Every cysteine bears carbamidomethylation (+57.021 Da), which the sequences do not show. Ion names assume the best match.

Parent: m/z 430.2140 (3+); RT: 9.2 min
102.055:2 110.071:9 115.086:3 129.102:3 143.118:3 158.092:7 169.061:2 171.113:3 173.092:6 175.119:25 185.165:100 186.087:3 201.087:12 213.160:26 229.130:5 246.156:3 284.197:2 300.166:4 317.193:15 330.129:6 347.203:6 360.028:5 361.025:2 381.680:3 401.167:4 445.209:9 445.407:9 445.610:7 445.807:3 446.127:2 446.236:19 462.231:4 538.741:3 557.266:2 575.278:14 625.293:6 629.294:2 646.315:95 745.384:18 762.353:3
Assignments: y(1) +R = 175.119, y(2) +A = 246.156, y(3) +T = 347.203, y(4) +D = 462.231, y(5) +Y = 625.293, y(6) +H = 762.353, y(6)^2+ = 381.680, y(9)^2+ +GQE = 538.741, b(2) +VI = 213.160, y(1)-17 = 158.092, y(2)-17 = 229.130, y(4)-17 = 445.209, a(2) = 185.165, int(IG-28) = 143.118, int(IG) = 171.113, int(TA) = 173.092, int(GQ) = 186.087, imm. E = 102.055, imm. H = 110.071
Hits: {"VIGQEHYDTAR": 0.99}
PTMs: none; Molecular formula: C55H85N17O19; Error: -0.5 ppm; Matched intensity: 50%; Bonds covered: 7 of 10; Neutral mass: 1287.620 Da; Stretches of unproven order: V1-I2, G3-E5

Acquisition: Proteolysis: trypsin. Run on Q Exactive, fragmented with HCD.